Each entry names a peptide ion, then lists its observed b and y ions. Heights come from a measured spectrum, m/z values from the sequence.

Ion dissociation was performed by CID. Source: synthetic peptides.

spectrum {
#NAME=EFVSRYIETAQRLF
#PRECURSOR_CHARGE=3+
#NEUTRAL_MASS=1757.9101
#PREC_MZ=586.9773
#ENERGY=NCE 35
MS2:
166.086 -- 0.03 y1
277.118 -- 0.04 b2
279.170 -- 0.06 y2
282.169 -- 0.02 y4 2+
310.164 -- 0.01 b5 2+
317.687 -- 0.05 y5 2+
368.211 -- 0.22 y6 2+
376.187 -- 0.01 b3
391.695 -- 0.01 b6 2+
432.732 -- 0.10 y7 2+
435.271 -- 0.20 y3
448.237 -- 0.06 b7 2+
463.219 -- 0.01 b4
489.274 -- 0.08 y8 2+
512.759 -- 0.11 b8 2+
563.282 -- 1.00 b9 2+
563.330 -- 1.00 y4
570.806 -- 0.05 y9 2+
598.801 -- 0.03 b10 2+
619.320 -- 0.01 b5
634.367 -- 0.30 y5
662.830 -- 0.06 b11 2+
692.373 -- 0.30 y11 2+
735.415 -- 0.44 y6
740.881 -- 0.15 b12 2+
741.907 -- 0.47 y12 2+
782.383 -- 0.03 b6
797.423 -- 0.84 b13 2+
815.441 -- 0.02 y13 2+
864.457 -- 0.37 y7
895.467 -- 0.05 b7
977.541 -- 0.01 y8
1024.510 -- 0.03 b8
1125.557 -- 0.01 b9
1196.595 -- 0.01 b10
1324.653 -- 0.01 b11
}

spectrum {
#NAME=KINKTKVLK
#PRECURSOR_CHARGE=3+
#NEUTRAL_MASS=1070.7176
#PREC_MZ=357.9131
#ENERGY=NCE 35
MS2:
147.113 -- 0.09 y1
178.618 -- 0.01 b3 2+
242.186 -- 0.05 b2
244.184 -- 0.04 y4 2+
260.197 -- 0.02 y2
293.190 -- 0.03 b5 2+
294.708 -- 0.13 y5 2+
359.265 -- 0.01 y3
406.771 -- 0.15 b7 2+
415.777 -- 0.26 y7 2+
463.313 -- 0.65 b8 2+
472.319 -- 1.00 y8 2+
484.324 -- 0.10 b4
487.360 -- 0.06 y4
585.372 -- 0.01 b5
588.408 -- 0.03 y5
713.467 -- 0.01 b6
716.503 -- 0.01 y6
830.546 -- 0.01 y7
}

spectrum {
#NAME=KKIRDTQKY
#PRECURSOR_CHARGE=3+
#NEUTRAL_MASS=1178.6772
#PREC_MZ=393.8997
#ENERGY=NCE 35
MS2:
129.102 -- 0.26 b2 2+
182.081 -- 0.20 y1
257.197 -- 0.03 b2
263.695 -- 0.08 b4 2+
310.176 -- 0.04 y2
321.208 -- 0.16 b5 2+
327.658 -- 0.10 y5 2+
370.281 -- 0.03 b3
371.732 -- 0.10 b6 2+
405.709 -- 0.03 y6 2+
435.761 -- 0.39 b7 2+
438.235 -- 0.01 y3
462.251 -- 0.50 y7 2+
499.809 -- 0.82 b8 2+
526.298 -- 1.00 y8 2+
526.382 -- 1.00 b4
539.282 -- 0.08 y4
641.409 -- 0.04 b5
654.309 -- 0.02 y5
742.457 -- 0.02 b6
870.516 -- 0.03 b7
}

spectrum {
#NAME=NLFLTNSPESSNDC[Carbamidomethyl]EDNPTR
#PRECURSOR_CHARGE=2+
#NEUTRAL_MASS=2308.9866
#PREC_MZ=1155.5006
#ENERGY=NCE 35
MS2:
373.219 -- 0.14 y3
375.203 -- 0.16 b3
487.262 -- 0.12 y4
488.287 -- 0.07 b4
589.334 -- 0.06 b5
602.289 -- 0.04 y5
604.236 -- 0.01 y10 2+
647.752 -- 0.01 y11 2+
703.377 -- 0.03 b6
712.273 -- 0.02 y12 2+
731.332 -- 0.07 y6
760.800 -- 0.06 y13 2+
790.409 -- 0.19 b7
804.316 -- 0.04 y14 2+
861.337 -- 0.03 y15 2+
887.462 -- 0.01 b8
891.362 -- 0.32 y7
911.861 -- 0.09 y16 2+
968.403 -- 0.19 y17 2+
1006.389 -- 0.14 y8
1016.505 -- 0.13 b9
1041.937 -- 0.23 y18 2+
1098.479 -- 0.04 y19 2+
1103.537 -- 0.07 b10
1120.432 -- 0.28 y9
1190.569 -- 0.07 b11
1207.464 -- 0.21 y10
1294.496 -- 0.28 y11
1304.612 -- 0.04 b12
1419.639 -- 0.09 b13
1423.539 -- 0.06 y12
1520.592 -- 1.00 y13
1579.669 -- 0.01 b14
1607.624 -- 0.43 y14
1708.712 -- 0.05 b15
1721.667 -- 0.28 y15
1822.714 -- 0.27 y16
1823.739 -- 0.20 b16
1935.798 -- 0.06 y17
1937.782 -- 0.10 b17
}

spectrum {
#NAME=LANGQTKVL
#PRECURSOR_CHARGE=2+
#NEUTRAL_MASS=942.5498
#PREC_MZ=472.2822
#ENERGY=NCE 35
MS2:
185.128 -- 0.15 b2
231.170 -- 0.16 y2
299.171 -- 0.06 b3
323.200 -- 0.06 y6 2+
356.193 -- 0.07 b4
357.201 -- 0.14 b7 2+
359.265 -- 0.22 y3
380.222 -- 0.12 y7 2+
406.735 -- 1.00 b8 2+
415.740 -- 0.57 y8 2+
460.313 -- 0.19 y4
484.251 -- 0.08 b5
585.299 -- 0.10 b6
588.372 -- 0.07 y5
645.393 -- 0.10 y6
713.394 -- 0.17 b7
759.436 -- 0.28 y7
812.462 -- 0.33 b8
830.473 -- 0.06 y8
}

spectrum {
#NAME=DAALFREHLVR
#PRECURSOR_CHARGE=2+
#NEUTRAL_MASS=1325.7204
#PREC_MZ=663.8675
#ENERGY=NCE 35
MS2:
187.071 -- 0.01 b2
258.108 -- 0.02 b3
274.187 -- 0.01 y2
327.190 -- 0.01 y5 2+
371.193 -- 0.01 b4
387.271 -- 0.02 y3
402.206 -- 0.01 b7 2+
405.241 -- 0.01 y6 2+
470.735 -- 0.05 b8 2+
478.775 -- 0.02 y7 2+
518.261 -- 0.02 b5
524.330 -- 0.12 y4
527.277 -- 0.06 b9 2+
535.317 -- 0.02 y8 2+
570.835 -- 0.03 y9 2+
576.812 -- 0.03 b10 2+
606.354 -- 1.00 y10 2+
653.373 -- 0.05 y5
674.362 -- 0.02 b6
803.405 -- 0.07 b7
809.474 -- 0.01 y6
940.464 -- 0.07 b8
956.542 -- 0.01 y7
1053.548 -- 0.04 b9
1069.626 -- 0.01 y8
1140.664 -- 0.01 y9
1152.616 -- 0.10 b10
1211.701 -- 0.01 y10
}

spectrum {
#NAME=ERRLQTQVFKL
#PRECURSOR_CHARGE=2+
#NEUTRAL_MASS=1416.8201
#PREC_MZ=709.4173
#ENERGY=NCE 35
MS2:
260.197 -- 0.03 y2
286.151 -- 0.01 b2
342.201 -- 0.01 b5 2+
368.224 -- 0.01 y6 2+
392.725 -- 0.02 b6 2+
407.265 -- 0.04 y3
432.253 -- 0.02 y7 2+
442.252 -- 0.02 b3
456.754 -- 0.04 b7 2+
506.288 -- 0.06 b8 2+
506.334 -- 0.06 y4
555.336 -- 0.01 b4
579.823 -- 0.17 b9 2+
643.870 -- 1.00 b10 2+
644.896 -- 0.65 y10 2+
683.395 -- 0.02 b5
735.440 -- 0.01 y6
784.442 -- 0.01 b6
863.499 -- 0.01 y7
912.501 -- 0.02 b7
976.583 -- 0.05 y8
1011.569 -- 0.01 b8
1132.684 -- 0.03 y9
1158.638 -- 0.01 b9
1288.785 -- 0.01 y10
}

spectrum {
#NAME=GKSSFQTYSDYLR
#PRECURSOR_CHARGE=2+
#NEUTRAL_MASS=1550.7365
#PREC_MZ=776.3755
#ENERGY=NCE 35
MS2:
273.156 -- 0.05 b3
288.203 -- 0.08 y2
318.161 -- 0.01 b6 2+
360.188 -- 0.07 b4
450.217 -- 0.05 b8 2+
451.266 -- 0.61 y3
459.222 -- 0.01 y7 2+
507.256 -- 0.12 b5
523.251 -- 0.02 y8 2+
551.246 -- 0.04 b10 2+
566.293 -- 0.11 y4
596.785 -- 0.04 y9 2+
635.315 -- 0.14 b6
653.325 -- 0.49 y5
683.817 -- 0.05 y11 2+
689.320 -- 0.05 b12 2+
736.362 -- 0.29 b7
747.865 -- 0.24 y12 2+
816.389 -- 0.57 y6
899.426 -- 0.22 b8
917.436 -- 1.00 y7
986.458 -- 0.06 b9
1045.495 -- 0.62 y8
1101.485 -- 0.48 b10
1192.563 -- 0.41 y9
1264.548 -- 0.05 b11
1279.595 -- 0.37 y10
1366.627 -- 0.64 y11
1377.632 -- 0.17 b12
}

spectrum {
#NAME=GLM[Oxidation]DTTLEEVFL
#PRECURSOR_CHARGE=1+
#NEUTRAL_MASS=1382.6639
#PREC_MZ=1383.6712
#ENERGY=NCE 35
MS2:
433.175 -- 0.01 b4
507.281 -- 0.01 y4
534.223 -- 0.02 b5
635.271 -- 0.01 b6
636.324 -- 0.01 y5
748.355 -- 0.05 b7
749.408 -- 0.01 y6
850.456 -- 0.01 y7
877.397 -- 0.08 b8
951.503 -- 0.01 y8
1006.440 -- 0.18 b9
1066.530 -- 0.01 y9
1105.508 -- 1.00 b10
1213.566 -- 0.01 y10
1252.577 -- 0.70 b11
1326.650 -- 0.01 y11
}